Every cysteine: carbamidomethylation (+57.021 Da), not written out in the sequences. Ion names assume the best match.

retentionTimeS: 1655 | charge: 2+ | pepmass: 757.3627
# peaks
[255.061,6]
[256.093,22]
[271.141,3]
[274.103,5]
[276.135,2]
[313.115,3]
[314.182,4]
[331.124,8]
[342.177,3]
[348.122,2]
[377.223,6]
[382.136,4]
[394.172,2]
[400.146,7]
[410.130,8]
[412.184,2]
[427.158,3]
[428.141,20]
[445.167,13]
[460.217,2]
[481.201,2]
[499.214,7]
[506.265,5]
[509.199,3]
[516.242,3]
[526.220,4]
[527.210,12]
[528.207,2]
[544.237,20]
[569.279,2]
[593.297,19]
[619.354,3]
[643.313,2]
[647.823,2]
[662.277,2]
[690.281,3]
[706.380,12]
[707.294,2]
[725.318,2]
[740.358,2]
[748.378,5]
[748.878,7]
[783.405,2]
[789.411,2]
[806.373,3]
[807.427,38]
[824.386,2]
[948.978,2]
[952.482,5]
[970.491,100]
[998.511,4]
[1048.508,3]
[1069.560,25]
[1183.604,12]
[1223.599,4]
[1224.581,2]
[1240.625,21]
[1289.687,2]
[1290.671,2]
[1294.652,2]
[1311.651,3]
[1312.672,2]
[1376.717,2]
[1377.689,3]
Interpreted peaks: 377.223 -> y3; 506.265 -> y4; 593.297 -> y5; 706.380 -> y6; 807.427 -> y7; 970.491 -> y8; 1069.560 -> y9; 1183.604 -> y10; 1240.625 -> y11; 1311.651 -> y12; 274.103 -> b3; 331.124 -> b4; 445.167 -> b5; 544.237 -> b6; 707.294 -> b7; 789.411 -> y7-H2O; 952.482 -> y8-H2O; 1223.599 -> y11-NH3; 647.823 -> y12-NH3++; 256.093 -> b3-H2O; 313.115 -> b4-H2O; 427.158 -> b5-H2O; 428.141 -> b5-NH3; 526.220 -> b6-H2O; 527.210 -> b6-NH3; 516.242 -> a6; 271.141 -> internal-GNV; 342.177 -> internal-AGNV; 348.122 -> internal-SEM
Peptide matches:
1) DSAGNVYTLSEMVK | 99%
Mods: none | From protein: thioredoxin-dependent peroxiredoxin (MXAN_6310, Q1CYT8) | Measured neutral mass: 1512.711 Da | Order taken from the database: D1-S2, M12-K14

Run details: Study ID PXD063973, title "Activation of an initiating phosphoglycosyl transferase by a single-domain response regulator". Biological source: Myxococcus xanthus DK 1622. The sample: strain: DK1622 background; material: cells. Protein digestion was performed with trypsin. The instrument was Orbitrap Exploris 480, and the fragmentation method was HCD.